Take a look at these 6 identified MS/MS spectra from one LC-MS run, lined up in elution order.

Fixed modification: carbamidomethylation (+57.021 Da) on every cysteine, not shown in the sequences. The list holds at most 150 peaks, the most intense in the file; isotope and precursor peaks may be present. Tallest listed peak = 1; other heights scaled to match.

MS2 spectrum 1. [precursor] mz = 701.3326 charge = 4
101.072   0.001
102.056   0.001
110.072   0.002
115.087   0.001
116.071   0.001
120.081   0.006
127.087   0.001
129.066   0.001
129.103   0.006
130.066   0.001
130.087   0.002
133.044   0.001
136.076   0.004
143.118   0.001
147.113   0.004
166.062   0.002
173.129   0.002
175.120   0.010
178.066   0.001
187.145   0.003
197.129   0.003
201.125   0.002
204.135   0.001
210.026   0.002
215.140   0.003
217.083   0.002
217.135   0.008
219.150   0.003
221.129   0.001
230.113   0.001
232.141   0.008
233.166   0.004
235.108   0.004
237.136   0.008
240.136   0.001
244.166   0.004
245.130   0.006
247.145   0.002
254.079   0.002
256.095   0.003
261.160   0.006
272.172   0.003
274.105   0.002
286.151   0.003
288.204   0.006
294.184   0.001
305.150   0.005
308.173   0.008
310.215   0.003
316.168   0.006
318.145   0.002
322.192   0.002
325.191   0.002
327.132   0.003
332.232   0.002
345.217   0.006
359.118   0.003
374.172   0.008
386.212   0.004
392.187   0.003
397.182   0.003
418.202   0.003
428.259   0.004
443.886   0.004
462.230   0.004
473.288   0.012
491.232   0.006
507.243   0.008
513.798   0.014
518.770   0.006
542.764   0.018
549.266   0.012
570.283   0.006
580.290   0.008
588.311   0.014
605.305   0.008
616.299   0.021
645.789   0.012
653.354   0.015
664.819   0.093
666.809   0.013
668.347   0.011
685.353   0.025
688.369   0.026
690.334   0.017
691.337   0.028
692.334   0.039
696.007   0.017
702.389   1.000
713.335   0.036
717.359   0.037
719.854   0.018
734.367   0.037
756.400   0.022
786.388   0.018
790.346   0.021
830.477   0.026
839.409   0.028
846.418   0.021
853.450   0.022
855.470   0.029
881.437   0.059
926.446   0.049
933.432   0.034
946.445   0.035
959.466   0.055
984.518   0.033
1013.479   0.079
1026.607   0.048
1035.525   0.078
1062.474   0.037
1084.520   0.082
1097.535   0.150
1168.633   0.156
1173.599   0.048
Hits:
  KADSSVESEENNLAPFASGGVGTHADGR (confidence 90%)
Chemical formula: C115H180N36O46
Error: +5.7 ppm
Neutral mass: 2801.301 Da
Annotated peaks: 102.056 = E immonium, 110.072 = H immonium, 120.081 = F immonium, 175.120 = y1, 232.141 = y2, 256.095 = internal ADS-H2O, 274.105 = internal ADS, 316.168 = internal APF, 418.202 = y4, 507.243 = y11++, 542.764 = y12++, 570.283 = b6-H2O, 588.311 = b6, 616.299 = y13++, 645.789 = b12++, 664.819 = y14++, 691.337 = y15-H2O++, 713.335 = y7, 926.446 = y10, 933.432 = b9, 1013.479 = y11, 1062.474 = b10, 1084.520 = y12

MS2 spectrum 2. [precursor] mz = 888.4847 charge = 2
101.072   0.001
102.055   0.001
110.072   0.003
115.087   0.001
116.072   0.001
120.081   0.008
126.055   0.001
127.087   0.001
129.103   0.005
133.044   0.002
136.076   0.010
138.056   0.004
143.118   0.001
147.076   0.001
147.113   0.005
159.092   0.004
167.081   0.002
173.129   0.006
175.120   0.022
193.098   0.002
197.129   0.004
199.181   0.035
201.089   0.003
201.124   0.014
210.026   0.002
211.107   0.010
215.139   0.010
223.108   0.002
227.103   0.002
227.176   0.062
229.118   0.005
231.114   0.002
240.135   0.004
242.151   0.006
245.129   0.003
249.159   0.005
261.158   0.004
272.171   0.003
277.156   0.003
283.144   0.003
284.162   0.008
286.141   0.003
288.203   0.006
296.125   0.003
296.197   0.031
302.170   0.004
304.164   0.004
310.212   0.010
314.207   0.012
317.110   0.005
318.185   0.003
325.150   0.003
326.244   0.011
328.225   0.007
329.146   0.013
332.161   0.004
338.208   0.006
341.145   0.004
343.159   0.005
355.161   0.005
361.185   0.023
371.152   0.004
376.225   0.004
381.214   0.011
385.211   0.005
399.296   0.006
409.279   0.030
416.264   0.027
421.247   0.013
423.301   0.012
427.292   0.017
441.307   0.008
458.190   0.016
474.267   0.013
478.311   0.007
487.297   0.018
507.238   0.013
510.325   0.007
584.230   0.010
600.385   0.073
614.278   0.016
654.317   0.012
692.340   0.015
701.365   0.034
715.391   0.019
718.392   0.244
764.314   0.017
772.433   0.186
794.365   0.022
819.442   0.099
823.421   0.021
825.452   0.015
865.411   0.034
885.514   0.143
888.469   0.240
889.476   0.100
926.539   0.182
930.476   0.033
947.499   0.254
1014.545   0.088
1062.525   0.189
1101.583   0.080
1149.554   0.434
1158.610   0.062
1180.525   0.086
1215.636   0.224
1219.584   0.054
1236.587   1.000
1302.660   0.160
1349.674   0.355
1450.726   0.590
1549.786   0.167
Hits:
  ILVTLSSDQTPFLGER (confidence 99%)
Chemical formula: C79H130N20O26
Error: +4.7 ppm
Neutral mass: 1774.955 Da
Annotated peaks: 101.072 = Q immonium, 102.055 = E immonium, 120.081 = F immonium, 173.129 = internal VT-CO, 175.120 = y1, 197.129 = internal TL-H2O, 199.181 = a2, 201.124 = internal VT, 215.139 = internal TL, 227.176 = b2, 245.129 = internal PF, 261.158 = internal FL, 284.162 = internal TLS-H2O, 296.197 = internal LVT-H2O, 302.170 = internal TLS, 304.164 = y2, 314.207 = internal LVT, 326.244 = b3, 361.185 = y3, 399.296 = a4, 409.279 = b4-H2O, 427.292 = b4, 474.267 = y4, 701.365 = y6-NH3, 718.392 = y6, 819.442 = y7, 823.421 = y15-NH3++, 930.476 = y8-NH3, 947.499 = y8, 1062.525 = y9, 1149.554 = y10, 1236.587 = y11, 1349.674 = y12, 1450.726 = y13, 1549.786 = y14

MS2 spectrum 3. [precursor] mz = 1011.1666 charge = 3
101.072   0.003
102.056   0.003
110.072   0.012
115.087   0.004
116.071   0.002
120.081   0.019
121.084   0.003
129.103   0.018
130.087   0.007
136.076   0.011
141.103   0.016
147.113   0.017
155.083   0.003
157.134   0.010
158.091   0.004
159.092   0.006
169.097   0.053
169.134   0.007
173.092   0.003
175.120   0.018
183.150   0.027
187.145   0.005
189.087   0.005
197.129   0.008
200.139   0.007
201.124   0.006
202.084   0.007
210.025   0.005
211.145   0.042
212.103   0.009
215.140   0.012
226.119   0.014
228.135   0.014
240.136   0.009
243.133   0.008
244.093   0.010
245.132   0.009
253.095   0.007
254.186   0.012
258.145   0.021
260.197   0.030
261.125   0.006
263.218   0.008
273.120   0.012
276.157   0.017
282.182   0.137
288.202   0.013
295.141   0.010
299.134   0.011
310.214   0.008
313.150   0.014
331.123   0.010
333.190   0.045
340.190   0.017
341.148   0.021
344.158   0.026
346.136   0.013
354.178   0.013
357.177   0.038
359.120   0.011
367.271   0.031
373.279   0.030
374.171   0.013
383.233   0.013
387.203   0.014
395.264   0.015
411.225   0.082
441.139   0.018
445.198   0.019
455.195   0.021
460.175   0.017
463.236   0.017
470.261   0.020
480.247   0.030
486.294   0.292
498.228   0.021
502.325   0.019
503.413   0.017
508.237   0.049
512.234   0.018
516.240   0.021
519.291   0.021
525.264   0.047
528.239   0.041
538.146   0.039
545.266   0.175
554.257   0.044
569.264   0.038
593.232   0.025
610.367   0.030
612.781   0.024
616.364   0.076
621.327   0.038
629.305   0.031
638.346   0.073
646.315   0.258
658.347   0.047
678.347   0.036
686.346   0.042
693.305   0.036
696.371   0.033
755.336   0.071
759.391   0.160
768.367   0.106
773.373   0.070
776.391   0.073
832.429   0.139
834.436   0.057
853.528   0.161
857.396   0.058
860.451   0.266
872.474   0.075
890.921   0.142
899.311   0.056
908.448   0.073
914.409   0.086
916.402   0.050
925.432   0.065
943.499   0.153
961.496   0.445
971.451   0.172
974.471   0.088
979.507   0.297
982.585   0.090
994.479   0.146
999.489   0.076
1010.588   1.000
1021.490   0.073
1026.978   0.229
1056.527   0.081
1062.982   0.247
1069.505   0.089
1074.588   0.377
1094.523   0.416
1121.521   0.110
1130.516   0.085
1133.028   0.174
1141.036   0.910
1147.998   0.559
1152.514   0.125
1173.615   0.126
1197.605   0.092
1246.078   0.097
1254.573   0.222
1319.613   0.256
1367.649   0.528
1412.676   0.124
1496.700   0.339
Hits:
  IPAIENLGVTQDHFECIDFTDNELLK (confidence 99%)
Chemical formula: C134H207N33O45S
Error: +4.5 ppm
Neutral mass: 3030.478 Da
Annotated peaks: 101.072 = Q immonium, 102.056 = E immonium, 110.072 = H immonium, 120.081 = F immonium, 121.084 = F immonium isotope, 129.103 = y1-H2O, 130.087 = y1-NH3, 141.103 = internal PA-CO, 147.113 = y1, 169.097 = internal PA, 183.150 = a2, 187.145 = y3++, 200.139 = internal NL-CO, 201.124 = internal VT, 211.145 = b2, 215.140 = internal IE-CO, 228.135 = internal NL, 240.136 = internal GVT-H2O, 243.133 = internal IE, 244.093 = internal EN, 253.095 = internal DH, 254.186 = a3, 258.145 = internal GVT, 260.197 = y2, 282.182 = b3, 331.123 = internal TDN, 357.177 = internal IEN, 359.120 = internal DNE, 367.271 = a4, 373.279 = y3, 395.264 = b4, 411.225 = internal PAIE, 470.261 = internal IENL, 502.325 = y4, 525.264 = internal PAIEN, 616.364 = y5, 621.327 = b6-NH3, 638.346 = b6, 686.346 = b13-NH3++, 759.391 = b14-H2O++, 832.429 = y7, 890.921 = y14++, 961.496 = y8-H2O, 979.507 = y8, 1026.978 = b18++, 1062.982 = y17++, 1094.523 = y9, 1141.036 = y19++, 1246.078 = y21-NH3++, 1254.573 = y21++, 1367.649 = y11, 1496.700 = y12

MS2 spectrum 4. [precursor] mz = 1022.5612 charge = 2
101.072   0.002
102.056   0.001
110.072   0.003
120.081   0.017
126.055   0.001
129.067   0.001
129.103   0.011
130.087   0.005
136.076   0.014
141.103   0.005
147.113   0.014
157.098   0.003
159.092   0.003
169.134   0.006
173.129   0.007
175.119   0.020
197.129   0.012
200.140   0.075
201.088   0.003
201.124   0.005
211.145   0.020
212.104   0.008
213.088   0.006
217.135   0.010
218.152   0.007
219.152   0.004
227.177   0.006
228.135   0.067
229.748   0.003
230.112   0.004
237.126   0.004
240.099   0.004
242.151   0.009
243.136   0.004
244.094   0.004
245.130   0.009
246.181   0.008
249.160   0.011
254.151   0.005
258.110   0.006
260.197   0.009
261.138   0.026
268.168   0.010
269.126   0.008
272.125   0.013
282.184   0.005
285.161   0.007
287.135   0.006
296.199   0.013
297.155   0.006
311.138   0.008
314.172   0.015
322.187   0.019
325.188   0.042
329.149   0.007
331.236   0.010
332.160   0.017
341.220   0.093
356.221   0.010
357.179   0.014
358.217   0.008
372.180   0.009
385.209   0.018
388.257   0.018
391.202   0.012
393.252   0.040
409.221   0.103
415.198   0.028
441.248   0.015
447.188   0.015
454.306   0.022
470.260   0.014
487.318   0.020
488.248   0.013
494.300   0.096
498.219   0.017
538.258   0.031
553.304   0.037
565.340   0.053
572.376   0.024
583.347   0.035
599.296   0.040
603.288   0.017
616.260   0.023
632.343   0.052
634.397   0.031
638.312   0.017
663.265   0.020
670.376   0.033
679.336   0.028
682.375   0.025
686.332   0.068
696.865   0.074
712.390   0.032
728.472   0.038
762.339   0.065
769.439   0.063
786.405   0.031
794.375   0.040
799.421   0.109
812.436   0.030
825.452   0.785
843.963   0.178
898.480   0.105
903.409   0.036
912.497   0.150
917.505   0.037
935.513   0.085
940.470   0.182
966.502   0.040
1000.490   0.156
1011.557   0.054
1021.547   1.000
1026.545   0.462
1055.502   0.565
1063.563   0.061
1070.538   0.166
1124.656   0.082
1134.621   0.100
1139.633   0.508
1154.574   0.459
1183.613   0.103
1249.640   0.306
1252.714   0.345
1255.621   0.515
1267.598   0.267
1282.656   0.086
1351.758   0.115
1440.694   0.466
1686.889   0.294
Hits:
  LPFPVQLDAQATEFVQIK (confidence 90%)
Chemical formula: C96H150N22O27
Error: +1.8 ppm
Neutral mass: 2043.108 Da
Annotated peaks: 101.072 = Q immonium, 102.056 = E immonium, 120.081 = F immonium, 129.103 = y1-H2O, 130.087 = y1-NH3, 147.113 = y1, 211.145 = b2, 260.197 = y2, 358.217 = b3, 388.257 = y3, 487.318 = y4, 634.397 = y5, 843.963 = y15++, 917.505 = y16++, 935.513 = y8, 1063.563 = y9, 1134.621 = y10, 1249.640 = y11, 1686.889 = y15
Probable co-eluting peptide: NIILEEGKEILVGDVGQTVDDPYATFVK (3+), giving 228.135 = b2, 246.181 = y2, 341.220 = b3, 393.252 = y3, 454.306 = b4, 494.300 = y4, 565.340 = y5, 583.347 = b5, 712.390 = b6, 825.452 = y7, 1026.545 = b9, 1055.502 = y9, 1139.633 = b10, 1154.574 = y10, 1252.714 = b11, 1255.621 = y11, 1440.694 = y13

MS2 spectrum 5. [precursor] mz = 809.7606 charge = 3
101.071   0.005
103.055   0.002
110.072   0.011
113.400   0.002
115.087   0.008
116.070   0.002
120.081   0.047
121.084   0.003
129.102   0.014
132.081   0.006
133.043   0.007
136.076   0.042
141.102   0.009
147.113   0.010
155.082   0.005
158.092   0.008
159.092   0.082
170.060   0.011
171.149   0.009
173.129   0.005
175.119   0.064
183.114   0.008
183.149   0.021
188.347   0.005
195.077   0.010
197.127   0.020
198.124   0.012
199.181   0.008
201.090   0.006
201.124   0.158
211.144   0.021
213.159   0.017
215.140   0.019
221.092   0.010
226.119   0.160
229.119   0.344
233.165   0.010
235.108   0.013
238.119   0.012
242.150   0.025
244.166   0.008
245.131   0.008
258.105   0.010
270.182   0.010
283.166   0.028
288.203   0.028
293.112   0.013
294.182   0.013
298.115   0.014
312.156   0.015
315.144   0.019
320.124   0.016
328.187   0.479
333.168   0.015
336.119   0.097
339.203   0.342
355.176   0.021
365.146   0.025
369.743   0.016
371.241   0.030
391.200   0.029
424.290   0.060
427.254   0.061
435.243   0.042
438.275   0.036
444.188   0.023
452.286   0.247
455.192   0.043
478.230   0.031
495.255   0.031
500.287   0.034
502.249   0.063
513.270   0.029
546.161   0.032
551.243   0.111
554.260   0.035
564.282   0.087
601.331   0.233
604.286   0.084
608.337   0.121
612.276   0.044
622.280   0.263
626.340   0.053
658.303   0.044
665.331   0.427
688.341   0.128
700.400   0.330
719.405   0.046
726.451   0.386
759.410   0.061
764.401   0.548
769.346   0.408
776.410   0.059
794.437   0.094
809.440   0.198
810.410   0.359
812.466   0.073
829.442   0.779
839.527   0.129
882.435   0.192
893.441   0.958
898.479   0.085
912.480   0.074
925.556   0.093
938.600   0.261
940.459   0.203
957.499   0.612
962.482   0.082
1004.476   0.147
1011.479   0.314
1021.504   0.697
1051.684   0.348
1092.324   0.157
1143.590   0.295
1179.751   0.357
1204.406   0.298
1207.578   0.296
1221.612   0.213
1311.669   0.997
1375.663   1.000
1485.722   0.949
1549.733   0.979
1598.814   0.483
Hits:
  DLVVPQLISSPAWQEVTEM[+15.9949]LR (confidence 99%)
Chemical formula: C108H175N27O34S
Error: +3.5 ppm
Neutral mass: 2426.260 Da
Annotated peaks: 101.071 = Q immonium, 158.092 = y1-NH3, 159.092 = W immonium, 175.119 = y1, 201.124 = a2, 229.119 = b2, 288.203 = y2, 328.187 = b3, 333.168 = y5++, 339.203 = internal PQL, 355.176 = internal PAW, 371.241 = y3-CH4SO, 427.254 = b4, 435.243 = y3, 438.275 = internal VPQL, 444.188 = internal WQE, 452.286 = internal PQLI, 500.287 = y4-CH4SO, 502.249 = y8-H2O++, 564.282 = y4, 601.331 = y5-CH4SO, 604.286 = y9++, 612.276 = internal PAWQE, 665.331 = y5, 688.341 = y11++, 700.400 = y6-CH4SO, 764.401 = y6, 829.442 = y7-CH4SO, 893.441 = y7, 957.499 = y8-CH4SO, 1004.476 = y8-NH3, 1021.504 = y8, 1207.578 = y9, 1311.669 = y11-CH4SO, 1375.663 = y11, 1549.733 = y13, 1598.814 = y14-CH4SO

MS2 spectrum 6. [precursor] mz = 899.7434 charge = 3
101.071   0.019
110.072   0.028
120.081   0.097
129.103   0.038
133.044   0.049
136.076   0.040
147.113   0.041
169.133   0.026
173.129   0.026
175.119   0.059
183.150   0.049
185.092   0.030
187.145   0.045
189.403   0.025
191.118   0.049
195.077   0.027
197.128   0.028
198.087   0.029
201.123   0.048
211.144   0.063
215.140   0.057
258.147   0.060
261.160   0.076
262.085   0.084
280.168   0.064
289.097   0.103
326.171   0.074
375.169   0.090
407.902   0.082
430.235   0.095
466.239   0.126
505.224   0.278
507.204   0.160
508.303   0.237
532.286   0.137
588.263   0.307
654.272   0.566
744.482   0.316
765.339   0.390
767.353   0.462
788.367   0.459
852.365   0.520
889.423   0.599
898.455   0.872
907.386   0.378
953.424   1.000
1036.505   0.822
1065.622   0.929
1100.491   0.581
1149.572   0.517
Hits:
  AFCQFIMDPICTLFTSIM[+15.9949]NDEK (confidence 90%)
Chemical formula: C118H181N27O37S4
Error: +3.3 ppm
Neutral mass: 2696.208 Da
Annotated peaks: 101.071 = Q immonium, 120.081 = F immonium, 129.103 = y1-H2O, 133.044 = C(cam) immonium, 147.113 = y1, 173.129 = internal SI-CO, 183.150 = internal PI-CO, 187.145 = internal TL-CO, 191.118 = a2, 197.128 = internal TL-H2O, 201.123 = internal SI, 211.144 = internal PI, 215.140 = internal TL, 258.147 = y2-H2O, 261.160 = internal FI, 262.085 = internal CT, 289.097 = internal CQ, 326.171 = internal DPI, 375.169 = internal ICT, 505.224 = y4, 507.204 = b4, 588.263 = y5-CH4SO, 654.272 = b5, 765.339 = y6, 767.353 = b6, 852.365 = y7, 889.423 = y8-CH4SO, 953.424 = y8, 1100.491 = y9, 1149.572 = y10-CH4SO

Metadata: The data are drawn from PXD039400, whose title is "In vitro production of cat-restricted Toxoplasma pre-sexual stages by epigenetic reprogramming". Organisms in this study: Homo sapiens and Toxoplasma gondii RH. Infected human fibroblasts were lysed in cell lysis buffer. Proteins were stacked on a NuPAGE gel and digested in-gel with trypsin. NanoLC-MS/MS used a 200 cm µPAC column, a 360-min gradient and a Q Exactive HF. The sample: strain: RH AP2XII-1 mAID / AP2XI-2 mAID; material: infected human foreskin fibroblast cells; genotype: AP2XII-1 and AP2XI-2 conditional double knockdown (auxin-inducible degron); treatment: indole-3-acetic acid (AP2 depletion); time: 48 h; medium: DMEM with 10% fetal bovine serum. Enzyme used for proteolysis: trypsin. Measurements were performed with Q Exactive HF as the instrument.